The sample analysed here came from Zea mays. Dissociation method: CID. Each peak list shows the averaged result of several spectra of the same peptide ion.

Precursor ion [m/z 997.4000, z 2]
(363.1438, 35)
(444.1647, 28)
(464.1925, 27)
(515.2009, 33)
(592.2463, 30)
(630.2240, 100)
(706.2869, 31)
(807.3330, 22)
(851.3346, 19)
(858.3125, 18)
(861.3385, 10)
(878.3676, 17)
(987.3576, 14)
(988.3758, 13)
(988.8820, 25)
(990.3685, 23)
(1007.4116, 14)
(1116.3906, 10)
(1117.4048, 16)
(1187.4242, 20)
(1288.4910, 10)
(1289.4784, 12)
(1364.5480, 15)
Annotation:
y3	363.1438
b5	444.1647
y4	464.1925
b6	515.2009
y6	592.2463
b7	630.2240
y7	706.2869
y8	807.3330
b9	858.3125
y9-NH3	861.3385
y9	878.3676
b10	987.3576
precursor-H2O(2+)	988.3758
precursor-H2O(2+)+i	988.8820
y10	1007.4116
b11	1116.3906
b12	1187.4242
y13	1364.5480
Peptide call: GDAAEADPMEEATNGATSQE
Chance of being right: 99%
Elemental formula: C77H120N22O38S; Calculated monoisotopic mass: 1992.7855 Da; Intensity explained: 85%; Cleavages seen: 11 of 19; Order not shown by the fragments: G1-E5, P8-M9, G15-A16, S18-E20